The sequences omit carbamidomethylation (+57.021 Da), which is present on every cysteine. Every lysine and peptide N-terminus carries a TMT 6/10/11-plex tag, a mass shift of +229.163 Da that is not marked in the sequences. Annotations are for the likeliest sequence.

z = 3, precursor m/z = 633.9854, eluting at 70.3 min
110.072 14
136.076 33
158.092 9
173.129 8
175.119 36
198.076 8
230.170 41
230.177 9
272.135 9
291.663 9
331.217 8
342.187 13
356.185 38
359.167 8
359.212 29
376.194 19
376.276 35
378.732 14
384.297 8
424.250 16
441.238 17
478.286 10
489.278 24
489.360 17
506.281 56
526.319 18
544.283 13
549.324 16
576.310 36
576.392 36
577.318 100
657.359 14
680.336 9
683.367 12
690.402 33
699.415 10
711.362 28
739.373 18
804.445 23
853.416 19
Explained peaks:
y1 +R 175.119
y3 +SN 376.194
y4 +L 489.278
y5 +S 576.310
y6 +Y 739.373
y7 +N 853.416
b1 +E 359.212
b2 +F 506.281
b3 +A 577.318
b4 +L 690.402
b5 +N 804.445
y1-NH3 158.092
y2-NH3 272.135
y3-NH3 359.167
a1 331.217
a2 478.286
a3 549.324
immonium Y 136.076
cleaved tag 230.170
Top candidate: EFALNNENYSLSNR, 99%
PTMs: only the fixed ones
Calculated monoisotopic mass: 1898.9325 Da
Error: +1.0 ppm
Cleavages seen: 11 of 13
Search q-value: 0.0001
From protein: Leucine zipper protein 1 (LUZP1, Q86V48)
Taxon: Homo sapiens
Measured neutral mass: 1898.934 Da

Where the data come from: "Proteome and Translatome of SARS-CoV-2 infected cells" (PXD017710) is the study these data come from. Source organism: Homo sapiens. Experimental condition: run type: fraction series; material: cells; fraction: 3. The enzyme used for digestion was trypsin. Peptides were fragmented with HCD and the spectra were recorded on Q Exactive HF.